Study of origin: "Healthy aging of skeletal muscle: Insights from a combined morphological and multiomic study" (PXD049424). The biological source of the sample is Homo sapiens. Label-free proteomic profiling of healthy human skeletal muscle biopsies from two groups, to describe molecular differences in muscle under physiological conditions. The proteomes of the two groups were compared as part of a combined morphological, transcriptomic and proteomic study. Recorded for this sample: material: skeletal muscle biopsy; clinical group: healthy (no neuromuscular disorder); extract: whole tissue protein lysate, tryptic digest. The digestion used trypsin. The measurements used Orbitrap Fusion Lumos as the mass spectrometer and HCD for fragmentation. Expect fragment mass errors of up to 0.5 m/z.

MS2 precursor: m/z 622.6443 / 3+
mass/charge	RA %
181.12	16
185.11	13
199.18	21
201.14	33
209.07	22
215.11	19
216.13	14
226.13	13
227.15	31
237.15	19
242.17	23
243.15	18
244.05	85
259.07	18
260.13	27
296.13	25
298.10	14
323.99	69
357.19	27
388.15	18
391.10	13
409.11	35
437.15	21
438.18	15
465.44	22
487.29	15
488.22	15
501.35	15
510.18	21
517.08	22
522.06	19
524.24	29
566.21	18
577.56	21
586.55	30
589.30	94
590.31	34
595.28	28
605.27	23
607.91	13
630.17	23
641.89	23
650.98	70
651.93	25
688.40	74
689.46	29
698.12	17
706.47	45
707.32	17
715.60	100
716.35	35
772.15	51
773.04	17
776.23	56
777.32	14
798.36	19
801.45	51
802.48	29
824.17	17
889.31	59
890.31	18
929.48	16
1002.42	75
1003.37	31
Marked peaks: 209.07 b2 | 242.17 y2-H2O | 260.13 y2 | 296.13 a3 | 323.99 b3 | 357.19 y3-NH3 | 437.15 b4 | 465.44 y8²⁺ | 488.22 y4 | 522.06 y9²⁺ | 524.24 b9-H2O²⁺ | 566.21 b5 | 586.55 y10²⁺ | 589.30 y5 | 590.31 y5 isotope | 650.98 y11²⁺ | 688.40 y6 | 689.46 y6 isotope | 715.60 y12²⁺ | 772.15 y13²⁺ | 801.45 y7 | 802.48 y7 isotope | 824.17 b7 | 929.48 y8
Possible identities: {"C[+47.9847]GDLEEELKIVTNNLK": 0.85}
Chemical formula: C77H132N20O31S | Error: +1.2 ppm | Matched intensity: 47% | From protein: Tropomyosin beta chain (TPM2, P07951) | Organism: Homo sapiens | Precursor neutral mass: 1864.911 Da